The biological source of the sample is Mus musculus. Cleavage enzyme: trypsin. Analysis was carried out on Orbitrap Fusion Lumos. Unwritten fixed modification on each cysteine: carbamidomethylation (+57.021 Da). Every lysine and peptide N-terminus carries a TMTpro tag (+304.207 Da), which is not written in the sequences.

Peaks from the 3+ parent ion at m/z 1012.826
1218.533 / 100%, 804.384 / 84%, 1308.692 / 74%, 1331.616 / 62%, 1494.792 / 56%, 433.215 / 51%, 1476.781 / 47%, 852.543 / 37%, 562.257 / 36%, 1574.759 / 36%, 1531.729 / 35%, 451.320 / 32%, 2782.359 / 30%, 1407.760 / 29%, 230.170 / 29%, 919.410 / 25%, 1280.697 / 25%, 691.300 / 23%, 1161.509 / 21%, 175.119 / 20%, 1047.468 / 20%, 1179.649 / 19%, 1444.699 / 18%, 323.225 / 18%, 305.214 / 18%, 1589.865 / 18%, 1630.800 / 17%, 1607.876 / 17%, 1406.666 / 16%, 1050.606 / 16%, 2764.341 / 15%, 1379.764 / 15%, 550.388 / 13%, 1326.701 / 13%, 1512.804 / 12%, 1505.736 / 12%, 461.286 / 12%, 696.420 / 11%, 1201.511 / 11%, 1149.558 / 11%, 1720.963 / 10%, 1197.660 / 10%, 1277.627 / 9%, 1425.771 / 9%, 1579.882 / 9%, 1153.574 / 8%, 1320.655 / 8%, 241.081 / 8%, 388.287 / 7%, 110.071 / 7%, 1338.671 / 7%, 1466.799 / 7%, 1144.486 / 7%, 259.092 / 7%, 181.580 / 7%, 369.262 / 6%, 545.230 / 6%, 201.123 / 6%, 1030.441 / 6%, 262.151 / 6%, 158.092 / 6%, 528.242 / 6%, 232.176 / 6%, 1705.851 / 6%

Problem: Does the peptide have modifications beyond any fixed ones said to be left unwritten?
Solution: Yes, specifically phosphorylation on S3.

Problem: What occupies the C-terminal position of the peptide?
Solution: Arginine, R.

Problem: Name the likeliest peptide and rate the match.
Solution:
1. KDS[Phospho]EEEVSLLGNQDIEEGNSR (near certain)

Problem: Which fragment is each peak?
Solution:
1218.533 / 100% [y11], 804.384 / 84% [y7], 1308.692 / 74% [b6-H3PO4], 1331.616 / 62% [y12], 1494.792 / 56% [b8-H3PO4], 433.215 / 51% [y4], 1476.781 / 47% [?], 852.543 / 37% [b2], 562.257 / 36% [y5], 1574.759 / 36% [b8-H2O], 1531.729 / 35% [y14], 451.320 / 32% [?], 2782.359 / 30% [?], 1407.760 / 29% [b7-H3PO4], 230.170 / 29% [?], 919.410 / 25% [y8], 1280.697 / 25% [?], 691.300 / 23% [y6], 1161.509 / 21% [y10], 175.119 / 20% [y1], 1047.468 / 20% [y9], 1179.649 / 19% [b5-H3PO4], 1444.699 / 18% [y13], 323.225 / 18% [?], 305.214 / 18% [intact tag], 1589.865 / 18% [?], 1630.800 / 17% [y15], 1607.876 / 17% [b9-H3PO4], 1406.666 / 16% [b6], 1050.606 / 16% [b4-H3PO4], 2764.341 / 15% [?], 1379.764 / 15% [?], 550.388 / 13% [?], 1326.701 / 13% [?], 1512.804 / 12% [?], 1505.736 / 12% [b7], 461.286 / 12% [b3-H3PO4++], 696.420 / 11% [?], 1201.511 / 11% [y11-NH3], 1149.558 / 11% [?], 1720.963 / 10% [b10-H3PO4], 1197.660 / 10% [?], 1277.627 / 9% [b5], 1425.771 / 9% [?], 1579.882 / 9% [?], 1153.574 / 8% [?], 1320.655 / 8% [?], 241.081 / 8% [internal EE-H2O], 388.287 / 7% [?], 110.071 / 7% [?], 1338.671 / 7% [?], 1466.799 / 7% [?], 1144.486 / 7% [y10-NH3], 259.092 / 7% [internal EE], 181.580 / 7% [?], 369.262 / 6% [b1++], 545.230 / 6% [y5-NH3], 201.123 / 6% [internal SL], 1030.441 / 6% [y9-NH3], 262.151 / 6% [y2], 158.092 / 6% [y1-NH3], 528.242 / 6% [?], 232.176 / 6% [?], 1705.851 / 6% [b9]

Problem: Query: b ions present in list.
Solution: b1, b2, b5, b6, b7 and b9.